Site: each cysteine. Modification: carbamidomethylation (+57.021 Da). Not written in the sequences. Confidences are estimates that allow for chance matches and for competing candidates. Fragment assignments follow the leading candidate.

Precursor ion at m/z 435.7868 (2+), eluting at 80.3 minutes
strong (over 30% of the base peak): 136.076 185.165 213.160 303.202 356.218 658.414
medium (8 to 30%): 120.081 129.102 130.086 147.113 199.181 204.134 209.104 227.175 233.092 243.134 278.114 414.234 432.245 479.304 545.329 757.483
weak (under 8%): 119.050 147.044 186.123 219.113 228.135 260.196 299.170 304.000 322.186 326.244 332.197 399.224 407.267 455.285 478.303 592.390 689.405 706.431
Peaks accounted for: 147.113 (y_1), 204.134 (y_2), 303.202 (y_3), 432.245 (y_4), 545.329 (y_5), 658.414 (y_6), 757.483 (y_7), 213.160 (b_2), 326.244 (b_3), 129.102 (y_1-H2O), 130.086 (y_1-NH3), 186.123 (y_2-H2O), 414.234 (y_4-H2O), 185.165 (a_2), 199.181 (LI-CO internal), 227.175 (LI internal), 243.134 (IE internal), 356.218 (LIE internal), 399.224 (IEVG internal), 455.285 (VLIE internal)
First choice: LVLIEVGK - 0.99
Calculated mass: 869.5586 Da
Share of listed intensity explained: 72%
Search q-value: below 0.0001
Taxon: Helicobacter cinaedi
Precursor neutral mass: 869.559 Da

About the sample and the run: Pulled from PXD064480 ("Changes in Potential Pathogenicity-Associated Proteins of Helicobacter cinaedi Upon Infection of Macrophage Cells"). Sample organism: Helicobacter cinaedi CCUG 18818 = ATCC BAA-847. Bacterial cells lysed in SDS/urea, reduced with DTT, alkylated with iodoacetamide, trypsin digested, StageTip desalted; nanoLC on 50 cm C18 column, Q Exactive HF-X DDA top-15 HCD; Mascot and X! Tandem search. Sample conditions: strain: ATCC BAA-847. The proteins had been digested by trypsin.